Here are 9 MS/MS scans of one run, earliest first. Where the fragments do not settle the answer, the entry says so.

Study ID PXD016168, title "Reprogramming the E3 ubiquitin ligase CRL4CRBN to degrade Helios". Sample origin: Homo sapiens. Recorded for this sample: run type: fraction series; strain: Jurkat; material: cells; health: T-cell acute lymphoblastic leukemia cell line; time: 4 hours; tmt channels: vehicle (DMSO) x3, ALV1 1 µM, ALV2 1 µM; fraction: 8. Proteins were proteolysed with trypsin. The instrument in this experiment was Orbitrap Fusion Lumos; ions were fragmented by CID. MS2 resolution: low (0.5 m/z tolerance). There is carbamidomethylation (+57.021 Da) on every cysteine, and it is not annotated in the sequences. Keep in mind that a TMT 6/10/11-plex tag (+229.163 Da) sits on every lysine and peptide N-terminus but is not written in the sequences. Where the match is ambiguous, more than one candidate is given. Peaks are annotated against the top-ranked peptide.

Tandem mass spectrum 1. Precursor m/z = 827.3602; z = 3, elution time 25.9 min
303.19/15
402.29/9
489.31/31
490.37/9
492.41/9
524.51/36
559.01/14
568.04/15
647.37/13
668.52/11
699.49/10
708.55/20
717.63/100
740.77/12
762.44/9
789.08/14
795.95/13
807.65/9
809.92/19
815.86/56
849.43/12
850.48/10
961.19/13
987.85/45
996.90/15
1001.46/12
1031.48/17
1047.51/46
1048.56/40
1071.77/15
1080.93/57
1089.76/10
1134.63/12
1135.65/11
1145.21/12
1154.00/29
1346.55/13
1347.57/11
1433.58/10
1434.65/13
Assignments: no ion series assigned
Assignment: no peptide assigned
Observed mass: 2479.059 Da

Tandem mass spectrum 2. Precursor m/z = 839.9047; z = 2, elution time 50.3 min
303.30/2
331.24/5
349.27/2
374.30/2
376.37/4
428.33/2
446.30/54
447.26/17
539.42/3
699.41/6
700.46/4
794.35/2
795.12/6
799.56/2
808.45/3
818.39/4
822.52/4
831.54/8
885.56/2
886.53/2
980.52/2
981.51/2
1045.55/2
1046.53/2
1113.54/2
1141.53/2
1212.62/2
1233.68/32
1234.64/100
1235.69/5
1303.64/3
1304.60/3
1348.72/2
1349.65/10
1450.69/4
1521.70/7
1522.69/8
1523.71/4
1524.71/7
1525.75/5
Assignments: y1+ 376.37 | y2+ 539.42 | y3+ 699.41 | y5+ 885.56 | y6+ 1045.55 | y8+ 1233.68 | y9+ 1348.72 | b1+ 331.24 | b2+ 446.30 | b5+ 794.35 | b7+ 980.52 | b9+ 1303.64 | b2-H2O+ 428.33 | a1+ 303.30 | b2+ isotope 447.26 | b9+ isotope 1304.60
Assignment: TN[Deamidated]GMCSVCYK (very high)
Elemental formula: C64[13C]8H117N15[15N]2O22S3; Precursor error: +1.1 ppm; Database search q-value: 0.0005; Observed mass: 1677.795 Da; Stretches of unproven order: G3-M4, S6-V7

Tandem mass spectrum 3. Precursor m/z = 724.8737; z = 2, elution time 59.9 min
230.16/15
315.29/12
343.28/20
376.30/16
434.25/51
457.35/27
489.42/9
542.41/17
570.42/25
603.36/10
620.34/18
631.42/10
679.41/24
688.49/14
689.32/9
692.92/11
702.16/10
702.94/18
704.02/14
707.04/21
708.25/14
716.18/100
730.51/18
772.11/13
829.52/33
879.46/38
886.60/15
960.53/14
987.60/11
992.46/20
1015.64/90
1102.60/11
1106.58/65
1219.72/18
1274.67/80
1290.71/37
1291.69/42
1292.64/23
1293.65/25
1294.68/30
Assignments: y4+ 434.25 | y6+ 620.34 | y8+ 879.46 | y9+ 992.46 | y10+ 1106.58 | b1+ 343.28 | b2+ 457.35 | b3+ 570.42 | b4+ 730.51 | b5+ 829.52 | b6+ 886.60 | b7+ 1015.64 | b8+ 1102.60 | b10+ 1274.67 | y6-NH3+ 603.36 | a1+ 315.29 | a3+ 542.41 | a7+ 987.60 | precursor-H2O++ 716.18
Assignment: LNICVGESGDR (very high)
Elemental formula: C56[13C]4H102N17[15N]O21S; Precursor error: +2.5 ppm; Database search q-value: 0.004; Observed mass: 1447.733 Da; Stretches of unproven order: G9-D10

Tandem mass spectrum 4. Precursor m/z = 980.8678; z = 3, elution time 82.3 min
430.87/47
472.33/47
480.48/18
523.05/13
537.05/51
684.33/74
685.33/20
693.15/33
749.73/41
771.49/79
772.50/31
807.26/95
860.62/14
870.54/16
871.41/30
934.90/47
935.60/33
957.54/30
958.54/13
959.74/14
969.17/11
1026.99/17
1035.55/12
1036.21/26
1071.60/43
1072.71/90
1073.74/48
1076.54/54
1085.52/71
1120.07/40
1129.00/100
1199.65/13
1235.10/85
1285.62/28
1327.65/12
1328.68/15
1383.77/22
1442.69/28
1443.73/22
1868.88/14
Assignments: y4+ 472.33 | y6+ 684.33 | y7+ 771.49 | y8+ 870.54 | y9+ 957.54 | y10+ 1071.60 | y11+ 1199.65 | y12+ 1327.65 | y13+ 1442.69 | y17+ 1868.88 | y17++ 934.90 | b4+ 860.62 | b4++ 430.87 | b5+ 959.74 | b5++ 480.48 | b6+ 1072.71 | b6++ 537.05 | b11++ 807.26 | b12++ 871.41 | b13++ 935.60 | b15++ 1036.21 | b16++ 1085.52 | b17++ 1129.00 | b19++ 1235.10 | b20++ 1285.62 | b22++ 1383.77 | b15-H2O++ 1026.99 | y6+ isotope 685.33 | y7+ isotope 772.50 | y9+ isotope 958.54 | b6+ isotope 1073.74 | y13+ isotope 1443.73
Assignment: KGTDVLPSQ[Deamidated]IDQQNSVSPDTPVR (low) / KGTDVLPSQIDQ[Deamidated]QNSVSPDTPVR (low)
Observed mass: 2939.582 Da

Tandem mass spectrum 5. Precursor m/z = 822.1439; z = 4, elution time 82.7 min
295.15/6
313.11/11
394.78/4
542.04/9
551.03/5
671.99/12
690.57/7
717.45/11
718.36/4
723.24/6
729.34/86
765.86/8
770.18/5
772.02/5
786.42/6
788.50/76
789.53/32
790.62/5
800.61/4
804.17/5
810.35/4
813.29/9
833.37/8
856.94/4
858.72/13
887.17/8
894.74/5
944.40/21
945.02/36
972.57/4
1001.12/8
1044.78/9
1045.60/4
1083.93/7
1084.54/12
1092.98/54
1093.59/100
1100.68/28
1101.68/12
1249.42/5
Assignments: y14++ 786.42 | y16++ 858.72 | y17++ 887.17 | y18++ 944.40 | y19++ 1001.12 | y20++ 1044.78 | y21++ 1092.98 | y21+++ 729.34 | y22+++ 772.02 | y24++ 1249.42 | y24+++ 833.37 | y25+++ 856.94 | b5+ 717.45 | b6+ 788.50 | b8+ 972.57 | b9+ 1100.68 | b5+ isotope 718.36 | b6+ isotope 789.53 | b9+ isotope 1101.68
Assignment: SLASEAPSQPSLN[Deamidated]GGSPEGVESQDGVDHFR picked at isotope +1 (moderate) / SLASEAPSQPSLNGGSPEGVESQ[Deamidated]DGVDHFR picked at isotope +1 (very low)
Observed mass: 3284.546 Da (M+1 peak)

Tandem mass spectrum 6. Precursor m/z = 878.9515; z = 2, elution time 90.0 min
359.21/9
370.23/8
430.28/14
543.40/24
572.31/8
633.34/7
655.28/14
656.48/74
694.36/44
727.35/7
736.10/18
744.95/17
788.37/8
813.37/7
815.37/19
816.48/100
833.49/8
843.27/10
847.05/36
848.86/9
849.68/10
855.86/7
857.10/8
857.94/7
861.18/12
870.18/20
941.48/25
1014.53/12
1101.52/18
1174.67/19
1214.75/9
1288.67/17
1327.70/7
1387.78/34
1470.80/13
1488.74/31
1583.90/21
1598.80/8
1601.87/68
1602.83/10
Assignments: y3+ 370.23 | y8+ 941.48 | y9+ 1101.52 | y10+ 1214.75 | y11+ 1327.70 | b1+ 359.21 | b2+ 430.28 | b3+ 543.40 | b4+ 656.48 | b5+ 816.48 | b7+ 1014.53 | b8+ 1174.67 | b9+ 1288.67 | b10+ 1387.78 | b11+ 1488.74 | b12+ 1601.87 | b11-H2O+ 1470.80 | b12-H2O+ 1583.90 | a5+ 788.37 | precursor-H2O++ 870.18 | b12+ isotope 1602.83
Assignment: EALICPTCNVTIH (very high)
Elemental formula: C72[13C]4H126N19[15N]O23S2; Precursor error: +1.9 ppm; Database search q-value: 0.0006; Observed mass: 1755.888 Da; Stretches of unproven order: P6-T7

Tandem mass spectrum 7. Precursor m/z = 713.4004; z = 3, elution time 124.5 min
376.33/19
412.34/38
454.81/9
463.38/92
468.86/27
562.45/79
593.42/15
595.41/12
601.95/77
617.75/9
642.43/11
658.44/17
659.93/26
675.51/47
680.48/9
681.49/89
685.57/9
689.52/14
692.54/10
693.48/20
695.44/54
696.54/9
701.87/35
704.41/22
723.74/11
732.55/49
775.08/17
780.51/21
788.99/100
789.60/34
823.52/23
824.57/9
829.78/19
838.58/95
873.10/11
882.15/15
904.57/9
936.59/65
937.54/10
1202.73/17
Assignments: y1+ 376.33 | y2+ 463.38 | y3+ 562.45 | y4+ 675.51 | y5+ 789.60 | y6+ 904.57 | y9+ 1202.73 | y9++ 601.95 | y10++ 658.44 | b3+ 595.41 | b5+ 823.52 | b5++ 412.34 | b6+ 936.59 | b6++ 468.86 | b9++ 617.75 | b11++ 732.55 | b12++ 788.99 | b13++ 838.58 | b14++ 882.15 | b14-H2O++ 873.10 | a4+ 680.48 | b5+ isotope 824.57 | b6+ isotope 937.54
Assignment: DIHLDLPSNN[Deamidated]NLVSK (moderate) / DIHLDLPSNNN[Deamidated]LVSK (very low) / DIHLDLPSN[Deamidated]NNLVSK (very low)
Observed mass: 2137.179 Da

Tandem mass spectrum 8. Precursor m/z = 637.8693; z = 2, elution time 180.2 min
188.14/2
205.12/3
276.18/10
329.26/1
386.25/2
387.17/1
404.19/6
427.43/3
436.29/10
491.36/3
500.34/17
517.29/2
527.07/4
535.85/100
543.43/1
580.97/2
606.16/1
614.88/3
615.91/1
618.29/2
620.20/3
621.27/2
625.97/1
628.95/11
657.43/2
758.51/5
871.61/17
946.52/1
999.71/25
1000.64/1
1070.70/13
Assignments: y1+ 205.12 | y2+ 276.18 | y3+ 404.19 | y4+ 517.29 | b1+ 329.26 | b3+ 543.43 | b4+ 657.43 | b5+ 758.51 | b6+ 871.61 | b7+ 999.71 | b8+ 1070.70 | y3-H2O+ 386.25 | y4-NH3+ 500.34 | precursor-H2O++ 628.95 | b7+ isotope 1000.64
Assignment: VTLNTLQAW (very high)
Elemental formula: C56[13C]4H96N13[15N]O16; Precursor error: +0.6 ppm; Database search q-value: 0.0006; Observed mass: 1273.724 Da; Stretches of unproven order: T2-L3

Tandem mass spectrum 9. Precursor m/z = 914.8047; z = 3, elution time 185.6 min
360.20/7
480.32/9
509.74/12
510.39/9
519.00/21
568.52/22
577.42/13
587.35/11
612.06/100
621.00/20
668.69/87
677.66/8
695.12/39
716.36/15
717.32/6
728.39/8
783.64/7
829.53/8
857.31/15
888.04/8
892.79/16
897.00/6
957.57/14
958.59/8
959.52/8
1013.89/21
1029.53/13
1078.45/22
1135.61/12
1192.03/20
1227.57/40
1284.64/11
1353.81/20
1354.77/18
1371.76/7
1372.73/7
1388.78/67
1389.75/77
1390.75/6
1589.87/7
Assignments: y3+ 360.20 | y5+ 587.35 | y6+ 716.36 | y7+ 829.53 | y9+ 1029.53 | y12+ 1388.78 | y12++ 695.12 | b2+ 480.32 | b3+ 577.42 | b10++ 621.00 | b11+ 1353.81 | b11++ 677.66 | b13++ 783.64 | b14++ 857.31 | b15++ 892.79 | b17++ 1013.89 | b18++ 1078.45 | b20++ 1192.03 | b21++ 1227.57 | b22++ 1284.64 | y12-NH3+ 1371.76 | b8-H2O++ 519.00 | b9-H2O++ 568.52 | b10-H2O++ 612.06 | b11-H2O++ 668.69 | y6+ isotope 717.32 | b11+ isotope 1354.77 | y12-NH3+ isotope 1372.73
Assignment: HLPSDSSTVSLPDFAEIENLANR picked at isotope +1 (very high)
Elemental formula: C116[13C]4H190N31[15N]O41; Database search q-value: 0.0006; Observed mass: 2741.392 Da (M+1 peak); Stretches of unproven order: H1-L2, S4-S10, P12-D13, N19-L20